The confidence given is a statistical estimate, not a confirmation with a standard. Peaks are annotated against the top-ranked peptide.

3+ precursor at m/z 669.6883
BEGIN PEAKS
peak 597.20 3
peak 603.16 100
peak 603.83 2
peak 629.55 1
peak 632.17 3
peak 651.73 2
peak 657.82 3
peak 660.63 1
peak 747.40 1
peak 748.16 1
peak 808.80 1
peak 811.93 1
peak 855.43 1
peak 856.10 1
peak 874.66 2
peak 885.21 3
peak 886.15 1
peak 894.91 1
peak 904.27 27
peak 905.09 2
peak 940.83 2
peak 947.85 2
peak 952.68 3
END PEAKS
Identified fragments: {"904.27": "y17++", "603.16": "y17+++", "632.17": "y18+++ +S"}
Plausible peptides:
1. LSPSEVTAIADALGQLRHE 90%
Modifications: none; Molecular formula: C86H143N25O30; Monoisotopic mass: 2006.0433 Da; Error: -0.1 ppm; Explained intensity: 80%; Backbone bonds with an ion: 2 of 18; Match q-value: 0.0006; Protein match: Uncharacterized protein (NWMN_1818, A0A0H3KDS2)

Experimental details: Sample from Staphylococcus aureus subsp. aureus str. Newman. Sample conditions: strain: Newman; material: cells; medium: chemically defined medium without methionine; treatment: methionine addition after methionine deprivation; dose: 10 mM methionine; time: 240 min after methionine addition; method: Orbitrap Elite, label-free. Digestion was done with trypsin. Fragmentation | CID. Low-resolution MS/MS; allow 0.5 m/z on fragment masses.